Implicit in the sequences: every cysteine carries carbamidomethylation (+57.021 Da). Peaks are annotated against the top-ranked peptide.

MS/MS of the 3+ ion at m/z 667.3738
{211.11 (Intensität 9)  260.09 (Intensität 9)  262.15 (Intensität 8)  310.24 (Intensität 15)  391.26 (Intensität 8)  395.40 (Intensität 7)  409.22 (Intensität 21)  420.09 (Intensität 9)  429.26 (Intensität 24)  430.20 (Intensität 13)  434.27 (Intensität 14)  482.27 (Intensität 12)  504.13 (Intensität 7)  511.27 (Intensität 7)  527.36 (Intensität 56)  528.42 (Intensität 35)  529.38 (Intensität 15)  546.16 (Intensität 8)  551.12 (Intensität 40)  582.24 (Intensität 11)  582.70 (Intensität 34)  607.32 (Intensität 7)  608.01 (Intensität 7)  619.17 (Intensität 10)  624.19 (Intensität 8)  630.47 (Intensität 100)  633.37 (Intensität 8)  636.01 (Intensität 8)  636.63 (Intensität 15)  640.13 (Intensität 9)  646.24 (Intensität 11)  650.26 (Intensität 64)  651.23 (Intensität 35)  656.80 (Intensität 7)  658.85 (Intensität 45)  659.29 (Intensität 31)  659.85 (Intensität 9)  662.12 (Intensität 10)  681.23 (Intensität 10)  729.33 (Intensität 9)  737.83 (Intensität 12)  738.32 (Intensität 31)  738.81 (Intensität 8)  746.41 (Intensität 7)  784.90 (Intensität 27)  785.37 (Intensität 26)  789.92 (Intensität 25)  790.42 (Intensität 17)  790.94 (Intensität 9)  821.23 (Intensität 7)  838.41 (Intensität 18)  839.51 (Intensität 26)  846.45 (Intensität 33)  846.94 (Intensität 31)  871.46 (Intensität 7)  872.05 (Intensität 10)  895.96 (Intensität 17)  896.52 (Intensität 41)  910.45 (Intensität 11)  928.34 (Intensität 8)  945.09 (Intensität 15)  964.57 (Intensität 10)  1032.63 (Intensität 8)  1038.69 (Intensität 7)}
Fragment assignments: 211.11 -> b2 | 260.09 -> y2 | 310.24 -> b3 | 395.40 -> a4 | 482.27 -> y9++ or a5 | 527.36 -> y5 | 582.24 -> y11++ | 607.32 -> b6-NH3 | 636.63 -> b12++ | 729.33 -> y7 | 838.41 -> b8 | 846.45 -> y16++ | 871.46 -> b17++ | 895.96 -> y17++
ID: IPVISNVDAKPHSDPAVIK, probability 99%
Precursor error: -5.3 ppm
Protein match: Malonyl-CoA:ACP transacylase (MAT) domain-containing protein (AB1Y20_002656, A0AB34J9N8)
Protein's organism: Prymnesium parvum
Precursor neutral mass: 1999.100 Da

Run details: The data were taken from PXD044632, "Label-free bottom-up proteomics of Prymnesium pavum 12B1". Species of origin: Prymnesium parvum. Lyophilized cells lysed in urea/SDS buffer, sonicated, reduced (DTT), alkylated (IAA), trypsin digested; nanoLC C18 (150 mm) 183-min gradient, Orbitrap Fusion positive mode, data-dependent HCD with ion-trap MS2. The sample: strain: 12B1; material: lyophilized cell pellet; extract: tryptic peptides (urea/SDS lysate). Enzyme: trypsin. Measured on Orbitrap Fusion (CID). Fragment m/z values are accurate only to about 0.5.